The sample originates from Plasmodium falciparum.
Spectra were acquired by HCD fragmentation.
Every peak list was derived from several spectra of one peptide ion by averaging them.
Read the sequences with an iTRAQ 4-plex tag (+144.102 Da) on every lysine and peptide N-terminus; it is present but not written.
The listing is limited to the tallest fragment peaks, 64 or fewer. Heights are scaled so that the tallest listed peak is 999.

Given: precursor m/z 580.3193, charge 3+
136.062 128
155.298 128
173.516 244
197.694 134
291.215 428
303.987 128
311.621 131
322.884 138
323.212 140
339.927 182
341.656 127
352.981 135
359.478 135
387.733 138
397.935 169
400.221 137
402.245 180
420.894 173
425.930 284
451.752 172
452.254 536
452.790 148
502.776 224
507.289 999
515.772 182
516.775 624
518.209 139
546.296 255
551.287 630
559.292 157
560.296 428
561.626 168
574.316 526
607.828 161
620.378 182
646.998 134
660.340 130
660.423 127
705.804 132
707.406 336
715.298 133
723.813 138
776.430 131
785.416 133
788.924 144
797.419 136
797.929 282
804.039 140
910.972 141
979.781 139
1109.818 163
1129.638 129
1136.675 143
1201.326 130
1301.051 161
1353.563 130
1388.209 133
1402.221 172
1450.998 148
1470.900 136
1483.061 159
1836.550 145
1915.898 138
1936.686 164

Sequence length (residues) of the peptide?
Residue count: 11.

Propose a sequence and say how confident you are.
{"EVKEEESISEK": 0.99}

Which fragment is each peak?
y1+ at 291.215, y3+ at 507.289, y4+ at 620.378, y5+ at 707.406, b3++ at 323.212, b4++ at 387.733, b5++ at 452.254, b6++ at 516.775, b7++ at 560.296, y2-H2O+ at 402.245, b7-H2O++ at 551.287, b8-H2O++ at 607.828, precursor-H2O+++ at 574.316, internal KEEE at 660.340